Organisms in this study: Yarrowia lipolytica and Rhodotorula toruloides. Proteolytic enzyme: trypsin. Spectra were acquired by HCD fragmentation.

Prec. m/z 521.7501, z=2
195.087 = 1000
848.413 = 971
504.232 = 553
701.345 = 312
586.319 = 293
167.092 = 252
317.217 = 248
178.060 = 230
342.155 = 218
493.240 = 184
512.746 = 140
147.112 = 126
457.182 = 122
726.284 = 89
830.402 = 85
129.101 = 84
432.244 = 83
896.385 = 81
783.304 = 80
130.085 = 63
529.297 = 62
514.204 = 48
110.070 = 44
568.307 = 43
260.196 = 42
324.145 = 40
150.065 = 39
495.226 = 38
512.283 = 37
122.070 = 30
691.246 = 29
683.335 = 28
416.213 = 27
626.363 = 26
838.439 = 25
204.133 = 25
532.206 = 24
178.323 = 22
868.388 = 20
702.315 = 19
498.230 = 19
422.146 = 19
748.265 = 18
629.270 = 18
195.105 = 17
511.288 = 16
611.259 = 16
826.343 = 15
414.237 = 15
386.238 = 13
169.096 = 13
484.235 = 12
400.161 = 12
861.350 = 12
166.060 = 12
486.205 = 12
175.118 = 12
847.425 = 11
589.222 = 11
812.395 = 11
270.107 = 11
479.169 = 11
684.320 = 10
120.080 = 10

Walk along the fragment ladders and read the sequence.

The 2+ precursor ion, m/z 521.7501, has neutral mass 1041.486 Da.

y series read C-terminus first; origin at water plus a proton (19.018):
y1 147.112: +128.094 = K
y2 260.196: +113.084 = L/I
y3 317.217: +57.021 = G
y4 432.244: +115.027 = possibly D
y5 529.297: +97.053 = P
y6 586.319: +57.022 = G
y7 701.345: +115.026 = D
y8 848.413: +147.068 = F
Subtract the last y ion from the whole peptide (MH+): 194.08 = perhaps G + H (order unknown)

b series, reading in from the N-terminus, initial value a proton (1.007):
b2 195.087: +194.080 = perhaps G + H (order unknown)
b3 342.155: +147.068 = F
b4 457.182: +115.027 = D
b5 514.204: +57.022 = G
b6 611.259: +97.055 = P
b7 726.284: +115.025 = possibly D
b8 783.304: +57.020 = G
b9 896.385: +113.081 = L/I
The whole peptide (MH+ - H2O) lies 128.10 above the last b ion, matching K

So far the sequence reads [194.080]FDGP[115.025]GLK, with masses in place of the unread parts. I and L are not distinguished.

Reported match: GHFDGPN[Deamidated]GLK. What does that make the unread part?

- GH: calculated 194.080, observed 194.080
- N[Deamidated]: calculated 115.027, observed 115.025
The peptide's calculated mass is 1041.488 Da.

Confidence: 0.99
Ion assignments: 110.070 imm H, 120.080 imm F, 129.101 y1-H2O, 130.085 y1-NH3, 147.112 y1, 167.092 a2, 195.087 b2, 260.196 y2, 270.107 int. DGP, 317.217 y3, 324.145 b3-H2O, 342.155 b3, 400.161 int. HFD, 432.244 y4, 457.182 b4, 484.235 y9-H2O++, 493.240 y9++, 512.746 precursor-H2O++, 514.204 b5, 529.297 y5, 586.319 y6, 611.259 b6, 683.335 y7-H2O, 684.320 y7-NH3, 701.345 y7, 726.284 b7, 783.304 b8, 830.402 y8-H2O, 848.413 y8, 868.388 a9, 896.385 b9